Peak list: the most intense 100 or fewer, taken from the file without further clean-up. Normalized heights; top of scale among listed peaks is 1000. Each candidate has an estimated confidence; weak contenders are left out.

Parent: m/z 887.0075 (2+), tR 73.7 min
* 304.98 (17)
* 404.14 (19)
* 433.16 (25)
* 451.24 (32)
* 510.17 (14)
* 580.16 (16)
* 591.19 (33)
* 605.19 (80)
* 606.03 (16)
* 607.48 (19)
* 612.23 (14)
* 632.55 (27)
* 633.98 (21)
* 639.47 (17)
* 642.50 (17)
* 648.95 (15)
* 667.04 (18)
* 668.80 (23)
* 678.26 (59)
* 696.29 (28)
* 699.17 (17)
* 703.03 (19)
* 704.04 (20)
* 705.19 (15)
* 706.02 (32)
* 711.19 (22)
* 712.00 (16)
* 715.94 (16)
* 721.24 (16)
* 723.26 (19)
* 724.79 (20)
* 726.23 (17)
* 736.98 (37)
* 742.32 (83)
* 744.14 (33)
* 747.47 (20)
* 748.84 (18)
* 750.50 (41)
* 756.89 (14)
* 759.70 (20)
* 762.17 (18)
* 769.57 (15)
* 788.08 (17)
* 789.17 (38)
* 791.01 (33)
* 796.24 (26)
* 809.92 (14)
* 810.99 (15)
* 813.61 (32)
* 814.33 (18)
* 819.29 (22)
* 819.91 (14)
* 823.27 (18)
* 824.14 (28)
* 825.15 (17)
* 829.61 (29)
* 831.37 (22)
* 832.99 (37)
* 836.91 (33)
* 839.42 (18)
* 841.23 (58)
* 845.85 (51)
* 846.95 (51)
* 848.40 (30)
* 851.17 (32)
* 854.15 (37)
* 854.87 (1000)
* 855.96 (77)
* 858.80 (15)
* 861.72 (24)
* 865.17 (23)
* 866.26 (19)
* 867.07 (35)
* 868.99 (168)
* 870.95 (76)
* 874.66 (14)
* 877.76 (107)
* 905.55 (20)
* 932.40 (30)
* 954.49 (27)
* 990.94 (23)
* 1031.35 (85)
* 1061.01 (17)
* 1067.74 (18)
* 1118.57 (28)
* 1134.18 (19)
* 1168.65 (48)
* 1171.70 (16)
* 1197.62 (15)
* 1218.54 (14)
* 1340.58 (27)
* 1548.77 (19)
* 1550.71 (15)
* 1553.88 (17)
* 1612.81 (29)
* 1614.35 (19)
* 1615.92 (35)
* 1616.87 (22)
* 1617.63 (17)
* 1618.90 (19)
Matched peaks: 451.24 y1 +K[+304.2071]; 742.32 y4 +SGM[+15.9949]; 841.23 y5 +V; 954.49 y6 +L; 1168.65 y8 +TI; 1340.58 y10 +GD; 605.19 b3 +[+304.2071]-QGD; 819.29 b5 +TI; 932.40 b6 +L; 1031.35 b7 +V; 1118.57 b8 +S; 678.26 a4; 877.76 prec-H2O++; 606.03 b3 isotope
Peptide candidates: {"[+304.2071]-QGDTILVSGM[+15.9949]K[+304.2071]": "high, 99%"}
Modifications: a TMTpro tag on the N-terminus, oxidation on M10 and a TMTpro tag on K11
Elemental formula: C64[13C]14H135N15[15N]4O24S
Calculated monoisotopic mass: 1771.9999 Da
Error: +0.3 ppm
Matched intensity: 18%
Cleavages seen: 7 of 10
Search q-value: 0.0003
Protein: Nuclear pore membrane glycoprotein 210 (NUP210, Q8TEM1)
Location: 202-212
Neutral mass: 1772.000 Da
Order taken from the database: G2-D3, T4-I5, G9-M10

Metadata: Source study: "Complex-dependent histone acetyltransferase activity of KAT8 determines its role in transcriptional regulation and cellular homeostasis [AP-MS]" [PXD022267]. Taxon: Homo sapiens. Experimental condition: strain: THP-1; material: cells, anti-FLAG immunoprecipitate; treatment: anti-FLAG pull-down; mixed bait: parental, FLAG-KANSL2, FLAG-KANSL3, FLAG-KAT8. Proteolytic enzyme: trypsin. MS/MS on Orbitrap Fusion Lumos, fragmentation by CID. Expect fragment mass errors of up to 0.5 m/z.